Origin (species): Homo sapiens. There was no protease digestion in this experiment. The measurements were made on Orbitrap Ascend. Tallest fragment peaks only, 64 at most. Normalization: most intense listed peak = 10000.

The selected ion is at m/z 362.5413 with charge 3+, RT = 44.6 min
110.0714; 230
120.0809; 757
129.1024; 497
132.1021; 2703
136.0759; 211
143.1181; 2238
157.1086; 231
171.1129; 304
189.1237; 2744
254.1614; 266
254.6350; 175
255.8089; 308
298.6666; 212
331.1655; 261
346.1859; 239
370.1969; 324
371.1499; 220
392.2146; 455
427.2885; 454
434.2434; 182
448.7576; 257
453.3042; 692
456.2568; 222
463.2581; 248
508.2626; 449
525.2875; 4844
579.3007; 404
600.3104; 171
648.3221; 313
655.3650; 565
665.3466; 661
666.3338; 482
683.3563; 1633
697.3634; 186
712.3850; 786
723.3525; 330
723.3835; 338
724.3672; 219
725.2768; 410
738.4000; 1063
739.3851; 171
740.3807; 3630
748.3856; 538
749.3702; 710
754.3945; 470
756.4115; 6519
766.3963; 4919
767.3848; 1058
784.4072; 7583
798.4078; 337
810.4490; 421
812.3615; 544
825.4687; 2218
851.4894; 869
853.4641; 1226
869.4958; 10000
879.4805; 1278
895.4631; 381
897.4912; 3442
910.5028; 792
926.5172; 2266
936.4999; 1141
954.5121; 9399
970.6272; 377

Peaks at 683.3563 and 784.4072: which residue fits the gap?
The distance between the peaks is 101.0509, which fits the residue mass of threonine (T), 101.0477.

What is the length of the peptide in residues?
Number of residues: 10.

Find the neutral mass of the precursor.
The value is 1084.602 Da, the product of (m/z − 1.00728) and 3.

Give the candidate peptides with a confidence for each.
  RPRDASTLGL (confidence 99%)

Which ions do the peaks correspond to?
132.1021 y1, 189.1237 y2, 254.1614 b2, 525.2875 b4, 298.6666 b5^2, 683.3563 b6, 784.4072 b7, 897.4912 b8, 954.5121 b9, 171.1129 y2-H2O, 508.2626 b4-NH3, 254.6350 b4-NH3^2, 579.3007 b5-NH3, 665.3466 b6-H2O, 666.3338 b6-NH3, 766.3963 b7-H2O, 767.3848 b7-NH3, 879.4805 b8-H2O, 936.4999 b9-H2O, 655.3650 a6, 756.4115 a7, 869.4958 a8, 926.5172 a9